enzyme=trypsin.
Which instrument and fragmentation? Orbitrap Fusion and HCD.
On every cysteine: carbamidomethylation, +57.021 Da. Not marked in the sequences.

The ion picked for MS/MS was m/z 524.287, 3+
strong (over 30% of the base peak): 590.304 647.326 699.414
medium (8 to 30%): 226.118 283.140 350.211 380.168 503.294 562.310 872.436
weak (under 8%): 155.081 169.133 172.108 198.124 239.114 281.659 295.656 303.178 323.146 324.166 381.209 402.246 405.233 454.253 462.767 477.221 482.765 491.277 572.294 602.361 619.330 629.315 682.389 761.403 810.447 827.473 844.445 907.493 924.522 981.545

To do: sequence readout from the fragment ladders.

The precursor m/z of 524.287 at charge 3+ translates to a neutral mass of 1569.839 Da.

y ladder, read from the C-terminal end, beginning with water plus a proton (19.018):
y2 303.178: +284.160 = a gap that could be Q + R
y3 402.246: +99.068 = V
y4 503.294: +101.048 = T
y5 602.361: +99.067 = V
y6 699.414: +97.053 = P
y7 827.473: +128.059 = Q
y8 924.522: +97.049 = P
y9 981.545: +57.023 = G
Subtracting the last y ion from MH+: 589.30 = unidentified residues

Series: b; read from: N-terminus; start: a proton (1.007):
b? 323.146: +322.139 = unidentified residues
b? 380.168: +57.022 = G
b? 477.221: +97.053 = P
b? 590.304: +113.083 = L/I
b? 647.326: +57.022 = G
b? 872.436: +225.110 = a gap that could be P + Q

Sequence with mass gaps: [322.139 Da]GPLGPQPVTV[284.160 Da]. L is written for L/I.

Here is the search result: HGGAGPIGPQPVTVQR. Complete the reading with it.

Gap 322.139 -> HGGA (322.139)
Gap 284.160 -> QR (284.160)
Whole peptide: calculated 1569.838 Da, measured 1569.839.

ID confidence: 0.99
Peaks accounted for:
* 699.414 = y6
* 647.326 = b8
* 590.304 = b7
* 226.118 = int. PQ
* 380.168 = b5
* 872.436 = b10
* 503.294 = y4
* 350.211 = y6++
* 283.140 = int. GPQ
* 562.310 = a7
* 462.767 = y8++
* 629.315 = b8-H2O
* 810.447 = y7-NH3
* 827.473 = y7
* 454.253 = y8-NH3++
* 602.361 = y5
* 239.114 = b6++
* 981.545 = y9
* 619.330 = a8
* 924.522 = y8
* 324.166 = b8++
* 155.081 = int. GP
* 491.277 = y9++
* 198.124 = int. PQ-CO
* 477.221 = b6
* 323.146 = b4
* 572.294 = b7-H2O
* 402.246 = y3
* 295.656 = b7++
* 682.389 = y6-NH3
* 405.233 = y7-H2O++
* 482.765 = y9-NH3++
* 303.178 = y2
* 907.493 = y8-NH3
* 844.445 = a10